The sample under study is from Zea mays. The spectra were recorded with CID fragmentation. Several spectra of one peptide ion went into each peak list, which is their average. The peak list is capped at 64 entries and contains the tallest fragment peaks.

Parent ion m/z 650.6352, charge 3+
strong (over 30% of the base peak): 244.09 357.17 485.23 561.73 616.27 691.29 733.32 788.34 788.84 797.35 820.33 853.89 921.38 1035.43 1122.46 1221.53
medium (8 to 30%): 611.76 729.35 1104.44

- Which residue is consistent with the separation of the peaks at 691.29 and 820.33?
  The separation is 129.04, consistent with glutamate (E) at residue mass 129.04.

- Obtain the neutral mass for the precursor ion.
  The value is 1948.884 Da, the product of (m/z − 1.00728) and 3.

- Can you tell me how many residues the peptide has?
  The peptide has 17 residues.

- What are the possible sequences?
  * DGALQMLVSNTEYDEHK (confidence 0.99)

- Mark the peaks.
    691.29 y5
  820.33 y6
  921.38 y7
  1035.43 y8
  1122.46 y9
  561.73 y9(2+)
  1221.53 y10
  733.32 y12(2+)
  797.35 y13(2+)
  853.89 y14(2+)
  244.09 b3
  357.17 b4
  485.23 b5
  616.27 b6
  729.35 b7
  1104.44 y9-18
  788.34 y13-18(2+)
  788.84 y13-17(2+)

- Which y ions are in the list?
  y5, y6, y7, y8, y9, y10, y12, y13 and y14.

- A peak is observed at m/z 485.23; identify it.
  That's b5 at m/z 485.23, in other words the first 5 residues (DGALQ), charge 1+.